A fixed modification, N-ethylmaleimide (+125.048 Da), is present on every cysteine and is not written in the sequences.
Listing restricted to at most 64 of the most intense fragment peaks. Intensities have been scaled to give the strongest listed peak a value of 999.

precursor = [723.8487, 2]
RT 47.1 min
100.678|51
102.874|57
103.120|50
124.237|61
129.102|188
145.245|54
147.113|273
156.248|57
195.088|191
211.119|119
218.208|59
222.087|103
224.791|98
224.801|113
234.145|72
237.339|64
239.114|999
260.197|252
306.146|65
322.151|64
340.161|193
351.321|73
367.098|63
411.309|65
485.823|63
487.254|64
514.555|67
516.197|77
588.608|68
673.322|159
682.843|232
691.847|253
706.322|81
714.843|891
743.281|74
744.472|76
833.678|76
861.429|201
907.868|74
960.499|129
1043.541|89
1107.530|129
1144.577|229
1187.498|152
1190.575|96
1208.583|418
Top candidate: THTM(+15.99)VGNETAELK (confidence 99%)
Mods: oxidation on M4 | Mass error: +0.6 ppm | Bond coverage: 8 of 12 | Protein match: Kinesin-like protein Klp61F (Klp61F, P46863) | Position in protein: 110-122 | Species: Drosophila melanogaster
Identified fragments:
  129.102 y1-18
  147.113 y1
  211.119 a2
  239.114 b2
  260.197 y2
  322.151 b6^2+
  340.161 b3
  673.322 y12^2+
  691.847 precursor-64^2+
  714.843 precursor-18^2+
  861.429 y8
  960.499 y9
  1043.541 y10-64
  1107.530 y10
  1144.577 y11-64
  1187.498 b11
  1190.575 y11-18
  1208.583 y11

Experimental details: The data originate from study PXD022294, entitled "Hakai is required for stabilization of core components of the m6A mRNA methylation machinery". The analysed material came from Drosophila melanogaster. Experimental condition: strain: S2R+; material: cells; genotype: control knockdown (lacZ dsRNA). Proteins were digested with trypsin. Instrument and fragmentation method: Q Exactive Plus, HCD.